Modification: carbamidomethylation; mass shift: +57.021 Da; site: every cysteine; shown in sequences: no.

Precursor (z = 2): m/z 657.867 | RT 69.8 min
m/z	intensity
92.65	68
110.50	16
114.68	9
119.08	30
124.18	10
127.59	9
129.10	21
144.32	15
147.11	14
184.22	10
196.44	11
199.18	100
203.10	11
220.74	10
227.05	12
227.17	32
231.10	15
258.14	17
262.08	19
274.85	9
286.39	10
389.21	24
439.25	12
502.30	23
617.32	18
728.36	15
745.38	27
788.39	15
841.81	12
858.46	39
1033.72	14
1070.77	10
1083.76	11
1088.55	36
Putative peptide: LITELQDLNQK
Probability correct: 0.80
Other possibilities: LLTELQDLNQK (0.15)
Precursor neutral mass: 1313.719 Da
What each peak is (top candidate): {"199.18": "a2", "858.46": "y7", "1088.55": "y9", "227.17": "b2", "745.38": "y6", "389.21": "y3", "502.30": "y4", "129.10": "y1-H2O", "617.32": "y5", "258.14": "y2-NH3", "231.10": "TE internal", "728.36": "y6-NH3", "147.11": "y1", "439.25": "b4-H2O", "203.10": "TE-CO internal"}

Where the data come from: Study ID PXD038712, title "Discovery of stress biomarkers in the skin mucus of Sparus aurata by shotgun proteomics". Taxon: Sparus aurata. Sample conditions: material: skin mucus; treatment: hypoxia. Cleavage enzyme: trypsin. Spectra from Q Exactive.